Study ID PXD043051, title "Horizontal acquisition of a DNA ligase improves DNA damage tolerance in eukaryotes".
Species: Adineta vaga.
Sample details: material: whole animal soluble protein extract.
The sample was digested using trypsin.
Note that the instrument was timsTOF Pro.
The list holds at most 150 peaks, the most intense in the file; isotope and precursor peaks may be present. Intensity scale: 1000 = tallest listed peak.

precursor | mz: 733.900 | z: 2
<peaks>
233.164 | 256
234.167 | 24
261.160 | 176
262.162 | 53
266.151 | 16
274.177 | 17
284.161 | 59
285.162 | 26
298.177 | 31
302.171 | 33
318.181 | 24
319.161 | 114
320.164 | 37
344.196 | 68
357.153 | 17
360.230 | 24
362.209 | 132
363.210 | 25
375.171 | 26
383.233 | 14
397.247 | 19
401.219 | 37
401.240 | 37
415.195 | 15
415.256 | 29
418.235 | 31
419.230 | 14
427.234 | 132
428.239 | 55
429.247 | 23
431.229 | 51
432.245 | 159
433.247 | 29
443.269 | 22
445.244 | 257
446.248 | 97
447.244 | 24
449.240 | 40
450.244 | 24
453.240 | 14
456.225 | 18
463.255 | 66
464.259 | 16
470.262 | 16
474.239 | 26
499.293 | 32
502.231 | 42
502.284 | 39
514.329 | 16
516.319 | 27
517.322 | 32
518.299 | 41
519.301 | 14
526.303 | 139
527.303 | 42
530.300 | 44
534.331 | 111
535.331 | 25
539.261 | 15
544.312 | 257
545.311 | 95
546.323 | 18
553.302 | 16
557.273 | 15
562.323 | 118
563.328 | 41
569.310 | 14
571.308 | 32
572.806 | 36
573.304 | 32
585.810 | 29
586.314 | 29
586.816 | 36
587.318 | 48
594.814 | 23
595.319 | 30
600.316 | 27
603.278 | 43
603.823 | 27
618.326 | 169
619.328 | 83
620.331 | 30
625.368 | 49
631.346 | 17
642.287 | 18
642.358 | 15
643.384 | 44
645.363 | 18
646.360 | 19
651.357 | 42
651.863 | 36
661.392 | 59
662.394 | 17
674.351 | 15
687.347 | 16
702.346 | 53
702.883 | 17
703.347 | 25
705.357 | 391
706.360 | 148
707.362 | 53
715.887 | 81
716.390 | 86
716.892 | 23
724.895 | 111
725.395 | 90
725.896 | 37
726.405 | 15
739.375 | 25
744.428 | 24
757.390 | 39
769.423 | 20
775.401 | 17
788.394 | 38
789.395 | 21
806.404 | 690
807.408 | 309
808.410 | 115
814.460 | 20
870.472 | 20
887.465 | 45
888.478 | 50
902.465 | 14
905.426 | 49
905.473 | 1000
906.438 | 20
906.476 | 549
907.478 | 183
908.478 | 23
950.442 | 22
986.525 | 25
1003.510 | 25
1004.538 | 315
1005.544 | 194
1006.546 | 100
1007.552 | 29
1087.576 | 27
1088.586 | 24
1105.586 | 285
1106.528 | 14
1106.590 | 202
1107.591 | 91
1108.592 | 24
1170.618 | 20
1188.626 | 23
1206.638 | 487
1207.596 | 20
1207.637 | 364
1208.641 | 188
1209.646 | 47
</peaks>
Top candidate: FITTVVTSWLDGK, 0.99
Elemental formula: C69H107N15O20
Explained intensity: 80%
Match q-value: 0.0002
Precursor neutral mass: 1465.785 Da
Labelled peaks: 905.473 y_8, 806.404 y_7, 906.476 y_8 isotope, 1206.638 y_11, 705.357 y_6, 1207.637 y_11 isotope, 1004.538 y_9, 807.408 y_7 isotope, 1105.586 y_10, 445.244 b_4-H2O, 544.312 b_5-H2O, 233.164 a_2, 1106.590 y_10 isotope, 1005.544 y_9 isotope, 1208.641 y_11 2nd isotope, 907.478 y_8 2nd isotope, 261.160 b_2, 618.326 y_5, 432.245 y_4, 706.360 y_6 isotope, 362.209 b_3, 562.323 b_5, 808.410 y_7 2nd isotope, 319.161 y_3, 724.895 prec-H2O^2+, 534.331 a_5, 1006.546 y_9 2nd isotope, 446.248 b_4-H2O isotope, 545.311 b_5-H2O isotope, 1107.591 y_10 2nd isotope, 725.395 prec-H2O^2+ isotope, 619.328 y_5 isotope, 344.196 b_3-H2O, 463.255 b_4, 284.161 internal TTV-H2O, 661.392 b_6, 707.362 y_6 2nd isotope, 262.162 b_2 isotope, 1209.646 y_11 3rd isotope, 887.465 y_8-H2O, 643.384 b_6-H2O, 502.231 internal SWLD, 651.357 y_12-H2O^2+, 563.328 b_5 isotope, 788.394 y_7-H2O, 401.240 internal TTVV, 320.164 y_3 isotope, 725.896 prec-H2O^2+ 2nd isotope, 651.863 y_12-H2O^2+ isotope, 302.171 internal TTV, 595.319 y_11-H2O^2+ isotope, 620.331 y_5 2nd isotope, 415.256 internal ITTV, 433.247 y_4 isotope, 1007.552 y_9 3rd isotope, 603.823 y_11^2+, 600.316 y_5-H2O, 1087.576 y_10-H2O, 285.162 internal TTV-H2O isotope, 363.210 b_3 isotope, 535.331 a_5 isotope, 986.525 y_9-H2O, 1088.586 y_10-H2O isotope, 234.167 a_2 isotope, 744.428 b_7-H2O, 1108.592 y_10 3rd isotope, 908.478 y_8 3rd isotope, 1188.626 y_11-H2O, 594.814 y_11-H2O^2+, 789.395 y_7-H2O isotope, 662.394 b_6 isotope, 553.302 y_10^2+, 464.259 b_4 isotope, 687.347 y_6-H2O, 415.195 internal WLD, 726.405 prec-H2O^2+ 3rd isotope, 453.240 y_8^2+